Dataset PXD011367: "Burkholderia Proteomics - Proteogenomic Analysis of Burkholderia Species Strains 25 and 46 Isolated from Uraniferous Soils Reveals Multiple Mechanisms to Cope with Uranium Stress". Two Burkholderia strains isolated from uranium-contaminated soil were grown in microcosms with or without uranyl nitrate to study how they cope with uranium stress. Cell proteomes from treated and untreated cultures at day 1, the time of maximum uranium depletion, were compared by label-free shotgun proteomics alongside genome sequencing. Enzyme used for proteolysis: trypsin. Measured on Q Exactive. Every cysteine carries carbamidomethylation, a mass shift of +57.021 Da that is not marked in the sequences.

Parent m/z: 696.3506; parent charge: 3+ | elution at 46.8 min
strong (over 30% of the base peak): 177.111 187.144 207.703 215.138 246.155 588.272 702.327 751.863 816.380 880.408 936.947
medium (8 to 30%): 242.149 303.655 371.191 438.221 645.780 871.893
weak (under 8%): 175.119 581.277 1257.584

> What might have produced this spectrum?
TLLQEVIDANDAATRDDAR (secure, 99%)

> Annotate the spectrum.
- y1, 175.119
- a2, 187.144
- b2, 215.138
- internal LQ, 242.149
- y2, 246.155
- internal LQE, 371.191
- y8 2+, 438.221
- y11 2+, 588.272
- y12 2+, 645.780
- y13 2+, 702.327
- y14 2+, 751.863
- y15 2+, 816.380
- y16-NH3 2+, 871.893
- y16 2+, 880.408
- y17 2+, 936.947